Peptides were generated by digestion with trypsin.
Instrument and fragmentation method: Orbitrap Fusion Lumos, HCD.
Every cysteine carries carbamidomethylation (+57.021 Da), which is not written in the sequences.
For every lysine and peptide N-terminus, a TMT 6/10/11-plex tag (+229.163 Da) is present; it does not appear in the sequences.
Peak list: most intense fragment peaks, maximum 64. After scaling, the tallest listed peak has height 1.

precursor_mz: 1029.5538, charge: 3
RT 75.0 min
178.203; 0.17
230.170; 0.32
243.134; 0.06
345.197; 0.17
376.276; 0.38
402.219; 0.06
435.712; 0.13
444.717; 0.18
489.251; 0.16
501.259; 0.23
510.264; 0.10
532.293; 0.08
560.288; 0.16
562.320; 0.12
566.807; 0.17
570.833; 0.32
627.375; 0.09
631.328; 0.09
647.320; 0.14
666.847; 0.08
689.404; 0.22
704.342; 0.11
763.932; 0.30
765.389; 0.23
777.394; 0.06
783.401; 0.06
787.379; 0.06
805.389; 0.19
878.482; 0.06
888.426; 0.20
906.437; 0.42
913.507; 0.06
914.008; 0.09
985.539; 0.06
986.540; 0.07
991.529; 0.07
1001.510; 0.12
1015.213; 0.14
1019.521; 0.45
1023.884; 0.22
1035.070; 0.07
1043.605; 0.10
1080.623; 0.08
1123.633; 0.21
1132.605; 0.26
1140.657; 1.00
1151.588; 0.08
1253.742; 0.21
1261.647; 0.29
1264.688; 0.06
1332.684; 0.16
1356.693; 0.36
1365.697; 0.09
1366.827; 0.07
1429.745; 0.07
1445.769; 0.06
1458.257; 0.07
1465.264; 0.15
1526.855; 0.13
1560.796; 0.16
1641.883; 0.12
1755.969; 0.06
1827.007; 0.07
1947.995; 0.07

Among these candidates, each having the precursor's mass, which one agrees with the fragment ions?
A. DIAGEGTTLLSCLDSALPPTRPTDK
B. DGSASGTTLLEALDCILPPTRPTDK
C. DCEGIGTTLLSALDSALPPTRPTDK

Best fit: B
The matched b and y ions number 11 for A, 26 for B and 11 for C.

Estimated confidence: very strong, 99%
Identified fragments: {"230.170": "cleaved tag", "243.134": "internal LE", "345.197": "b1", "376.276": "y1", "402.219": "b2", "489.251": "b3", "532.293": "a4", "560.288": "b4", "562.320": "y8-NH3 2+", "570.833": "y8 2+", "627.375": "y9 2+", "647.320": "b5", "689.404": "y4", "704.342": "b6", "763.932": "y11 2+", "777.394": "a7", "787.379": "b7-H2O", "805.389": "b7", "888.426": "b8-H2O", "906.437": "b8", "913.507": "y14 2+", "914.008": "y14 2+ iso1", "991.529": "a9", "1001.510": "b9-H2O", "1019.521": "b9", "1023.884": "prec-NH3 3+", "1043.605": "y7", "1123.633": "y8-NH3", "1132.605": "b10", "1140.657": "y8", "1253.742": "y9", "1261.647": "b11", "1332.684": "b12", "1366.827": "y10", "1445.769": "b13", "1526.855": "y11", "1560.796": "b14", "1641.883": "y12"}